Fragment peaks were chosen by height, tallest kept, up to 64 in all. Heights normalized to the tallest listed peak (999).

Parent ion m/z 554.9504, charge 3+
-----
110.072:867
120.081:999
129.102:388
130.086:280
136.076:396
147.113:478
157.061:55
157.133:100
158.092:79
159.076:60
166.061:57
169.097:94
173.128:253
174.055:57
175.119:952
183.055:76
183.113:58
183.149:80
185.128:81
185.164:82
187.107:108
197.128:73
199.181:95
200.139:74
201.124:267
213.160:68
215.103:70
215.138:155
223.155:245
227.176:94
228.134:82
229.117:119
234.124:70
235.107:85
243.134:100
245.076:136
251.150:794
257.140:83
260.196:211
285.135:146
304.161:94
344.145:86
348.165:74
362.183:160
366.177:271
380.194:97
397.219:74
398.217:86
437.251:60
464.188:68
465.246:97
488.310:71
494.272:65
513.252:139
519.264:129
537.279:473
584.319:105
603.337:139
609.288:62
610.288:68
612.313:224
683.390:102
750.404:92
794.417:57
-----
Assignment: VDIHFVSDFDEVLK
Assignment confidence: very strong
Intensity explained: 40%; Backbone bonds with an ion: 8 of 13; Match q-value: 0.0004; Measured neutral mass: 1661.829 Da
Interpreted peaks:
110.072	imm(H)
120.081	imm(F)
129.102	y1-H2O
130.086	y1-NH3
147.113	y1
187.107	a2
215.103	b2
260.196	y2
344.145	int. DEV
366.177	int. DIH
398.217	int. IHF
437.251	a4
465.246	b4
488.310	y4
584.319	a5
603.337	y5
612.313	b5
750.404	y6

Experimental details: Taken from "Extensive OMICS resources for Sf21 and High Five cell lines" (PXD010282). Species listed for the study: Spodoptera frugiperda and Trichoplusia ni. Sample conditions: strain: Sf21; material: cells; extract: tryptic peptides, high pH reversed-phase prefractionated; method: MaxQuant Andromeda peak list, HCD FTMS. Proteins were proteolysed with trypsin. Processing: isotope clusters collapsed and converted to charge 1; other peaks left as measured.